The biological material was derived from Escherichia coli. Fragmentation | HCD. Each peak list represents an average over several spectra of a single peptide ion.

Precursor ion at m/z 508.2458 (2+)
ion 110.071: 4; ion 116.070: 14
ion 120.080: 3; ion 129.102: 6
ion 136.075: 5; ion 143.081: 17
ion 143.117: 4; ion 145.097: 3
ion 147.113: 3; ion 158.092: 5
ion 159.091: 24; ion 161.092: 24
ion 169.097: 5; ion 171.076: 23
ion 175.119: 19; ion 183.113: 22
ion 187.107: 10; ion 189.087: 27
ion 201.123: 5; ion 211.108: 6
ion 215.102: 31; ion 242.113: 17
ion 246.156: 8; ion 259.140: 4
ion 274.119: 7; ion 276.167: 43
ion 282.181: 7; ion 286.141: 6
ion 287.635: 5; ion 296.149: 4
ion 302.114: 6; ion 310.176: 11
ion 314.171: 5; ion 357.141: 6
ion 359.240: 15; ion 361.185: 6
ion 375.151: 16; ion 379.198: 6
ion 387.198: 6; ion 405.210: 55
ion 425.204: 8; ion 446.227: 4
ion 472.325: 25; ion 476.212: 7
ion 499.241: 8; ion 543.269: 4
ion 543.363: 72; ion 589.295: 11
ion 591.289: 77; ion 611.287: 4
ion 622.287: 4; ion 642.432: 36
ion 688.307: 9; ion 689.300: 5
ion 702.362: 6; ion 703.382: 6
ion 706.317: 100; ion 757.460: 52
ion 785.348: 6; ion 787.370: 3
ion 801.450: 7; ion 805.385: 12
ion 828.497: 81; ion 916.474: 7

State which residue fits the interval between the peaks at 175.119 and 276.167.
gap=101.048; residue=threonine (T); residue mass=101.048

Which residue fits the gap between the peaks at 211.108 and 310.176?
Observed 99.068, residue mass 99.068, matched to valine (V).

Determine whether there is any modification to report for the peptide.
Yes, this peptide carries cyclisation to pyroglutamate on E1.

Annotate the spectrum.
175.119  y1 +R
276.167  y2 +T
405.210  y3 +E
591.289  y4 +W
296.149  y4(2+)
706.317  y5 +D
805.385  y6 +V
211.108  b2 +E[Glu->pyro-Glu]V
310.176  b3 +V
425.204  b4 +D
611.287  b5 +W
158.092  y1-NH3
259.140  y2-NH3
387.198  y3-H2O
287.635  y4-NH3(2+)
688.307  y5-H2O
787.370  y6-H2O
183.113  a2
282.181  a3
499.241  parent-H2O(2+)
187.107  internal VD-CO
215.102  internal VD
274.119  internal DW-CO
302.114  internal DW
314.171  internal VVD
159.091  immonium W
689.300  y5-H2O M+1

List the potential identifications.
E[Glu->pyro-Glu]VVDWETR - 0.99

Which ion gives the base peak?
Ion: y5. m/z: 706.317. Corresponds to the last 5 residues (DWETR), charge 1+.

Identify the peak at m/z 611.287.
The annotation at m/z 611.287 is b5, which stands for the first 5 residues (EVVDW), charge 1+.

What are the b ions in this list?
b2, b3, b4 and b5.

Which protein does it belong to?
UPF0337 protein YjbJ (yjbJ, P68206), residues 57 to 64.